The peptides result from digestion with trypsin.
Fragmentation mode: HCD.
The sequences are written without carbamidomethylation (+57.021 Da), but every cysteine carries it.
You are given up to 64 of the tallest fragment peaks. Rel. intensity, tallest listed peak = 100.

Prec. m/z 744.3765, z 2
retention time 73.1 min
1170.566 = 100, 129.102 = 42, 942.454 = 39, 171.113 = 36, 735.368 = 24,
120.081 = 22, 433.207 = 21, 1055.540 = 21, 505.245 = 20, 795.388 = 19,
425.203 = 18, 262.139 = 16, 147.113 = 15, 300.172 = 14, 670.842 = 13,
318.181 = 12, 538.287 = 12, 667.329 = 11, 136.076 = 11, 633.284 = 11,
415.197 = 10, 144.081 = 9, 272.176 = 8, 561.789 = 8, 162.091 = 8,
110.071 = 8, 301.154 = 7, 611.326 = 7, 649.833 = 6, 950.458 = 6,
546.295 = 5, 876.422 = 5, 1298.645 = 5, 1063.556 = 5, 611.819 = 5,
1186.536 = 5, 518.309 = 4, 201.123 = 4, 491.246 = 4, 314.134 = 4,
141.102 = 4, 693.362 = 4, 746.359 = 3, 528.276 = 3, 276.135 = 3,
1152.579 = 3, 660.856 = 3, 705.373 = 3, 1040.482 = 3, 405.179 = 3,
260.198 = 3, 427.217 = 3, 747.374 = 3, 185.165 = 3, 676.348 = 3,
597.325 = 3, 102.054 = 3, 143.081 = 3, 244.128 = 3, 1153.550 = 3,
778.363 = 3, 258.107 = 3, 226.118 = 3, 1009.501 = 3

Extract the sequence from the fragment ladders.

Converting the precursor at m/z 744.3765 (2+) to neutral mass gives 1486.738 Da.

y series, read from the C-terminus, beginning at water plus a proton (19.018):
y1 147.113: +128.095 = K
y2 262.139: +115.026 = D
y3 425.203: +163.064 = Y
y4 538.287: +113.084 = L/I
y5 667.329: +129.042 = E
y6 795.388: +128.059 = Q
y7 942.454: +147.066 = F
y8 1055.540: +113.086 = L/I
y9 1170.566: +115.026 = D
From the final y ion to the whole peptide (MH+): 317.18 = a stretch of undetermined residues

Reading from the N-terminal end, the b series starts at a proton (1.007):
b 318.181: +317.174 = a stretch of undetermined residues
b 433.207: +115.026 = D
b 546.295: +113.088 = L/I
b 693.362: +147.067 = F
b 950.458: +257.096 = tentatively C(+57.02) + P, or E + Q, order unknown

From these steps alone: <gap 317.174>DLFQELYDK. I and L are not distinguished.

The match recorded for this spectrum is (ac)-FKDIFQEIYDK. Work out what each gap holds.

- (ac)-FK: calculated 317.174, observed 317.174
Peptide mass: 1486.734 Da (calculated).

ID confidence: 99%
Ion assignments: immonium E = 102.054; immonium F = 120.081; y1-H2O = 129.102; immonium Y = 136.076; y1 = 147.113; a1 = 162.091; y2-H2O = 244.128; internal QE = 258.107; y2 = 262.139; internal FQ = 276.135; b2-H2O = 300.172; b2-NH3 = 301.154; b2 = 318.181; internal FQE = 405.179; b3-H2O = 415.197; y3 = 425.203; b3 = 433.207; y8++ = 528.276; y4 = 538.287; b4 = 546.295; y10++ = 649.833; y5 = 667.329; b5 = 693.362; p-H2O++ = 735.368; y6-NH3 = 778.363; y6 = 795.388; y7 = 942.454; b7 = 950.458; y8 = 1055.540; y9-NH3 = 1153.550; y9 = 1170.566